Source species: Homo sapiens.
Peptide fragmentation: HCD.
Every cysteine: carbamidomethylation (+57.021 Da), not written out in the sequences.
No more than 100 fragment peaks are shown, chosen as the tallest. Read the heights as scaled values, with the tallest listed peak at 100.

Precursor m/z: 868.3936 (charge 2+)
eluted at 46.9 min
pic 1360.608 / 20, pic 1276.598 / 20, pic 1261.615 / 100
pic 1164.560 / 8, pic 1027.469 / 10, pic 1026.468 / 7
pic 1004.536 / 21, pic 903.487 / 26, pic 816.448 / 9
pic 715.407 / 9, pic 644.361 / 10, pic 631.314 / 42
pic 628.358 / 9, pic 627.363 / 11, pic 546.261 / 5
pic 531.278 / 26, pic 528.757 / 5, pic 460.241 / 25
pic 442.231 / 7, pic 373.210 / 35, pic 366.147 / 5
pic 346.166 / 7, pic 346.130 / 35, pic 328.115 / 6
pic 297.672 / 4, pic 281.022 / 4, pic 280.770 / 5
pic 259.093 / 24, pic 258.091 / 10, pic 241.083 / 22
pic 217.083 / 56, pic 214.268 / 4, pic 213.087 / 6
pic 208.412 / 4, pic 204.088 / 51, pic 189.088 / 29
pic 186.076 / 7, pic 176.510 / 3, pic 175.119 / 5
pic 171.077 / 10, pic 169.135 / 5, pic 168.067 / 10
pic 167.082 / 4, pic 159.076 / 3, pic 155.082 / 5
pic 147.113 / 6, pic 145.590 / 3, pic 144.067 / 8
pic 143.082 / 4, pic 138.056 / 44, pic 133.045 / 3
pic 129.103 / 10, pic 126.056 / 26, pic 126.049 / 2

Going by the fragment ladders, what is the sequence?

The precursor ion (m/z 868.3936, charge 2+) has a neutral mass of 1734.773 Da.

y series (read from the C-terminus; start 19.018, water plus a proton):
y1 147.113: +128.095 = K
y3 373.210: +226.097 = tentatively E + P, order unknown
y4 460.241: +87.031 = S
y5 531.278: +71.037 = A
y6 644.361: +113.083 = L/I
y7 715.407: +71.046 = A
y8 816.448: +101.041 = T
y9 903.487: +87.039 = S
y10 1004.536: +101.049 = T
y11 1164.560: +160.024 = C(+57.02)
y12 1261.615: +97.055 = P
Mass difference, last y ion to MH+: 474.16 = an unread stretch

b series | from N-terminus | start H+ (1.007):
b2 217.083: +216.076 = tentatively D + T, or E + S, order unknown
b3 346.130: +129.047 = E

Between the cleavages of b 346.130 and y 1261.615, by the precursor mass: 129.04 = E

Reading, N- to C-terminus: [216.076]EEPCTSTALAS[226.097]K (unresolved stretches are given as masses). L stands for leucine or isoleucine, which have the same mass.

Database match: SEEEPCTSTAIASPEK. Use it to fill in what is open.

SE accounts for the 216.076 gap (calc. 216.075).
PE accounts for the 226.097 gap (calc. 226.095).
Peptide mass: 1734.762 Da (calculated).

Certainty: 99%
Interpreted peaks: y12 (1261.615) | b2 (217.083) | y12^2 (631.314) | b3 (346.130) | y3 (373.210) | a2 (189.088) | y5 (531.278) | y9 (903.487) | y4 (460.241) | int(EE) (259.093) | int(EE-18) (241.083) | y10 (1004.536) | y1-18 (129.103) | y6 (644.361) | int(PC) (258.091) | y7 (715.407) | y8 (816.448) | y11 (1164.560) | y4-18 (442.231) | y1 (147.113) | b3-18 (328.115) | int(AS) (159.076) | imm. C(cam) (133.045)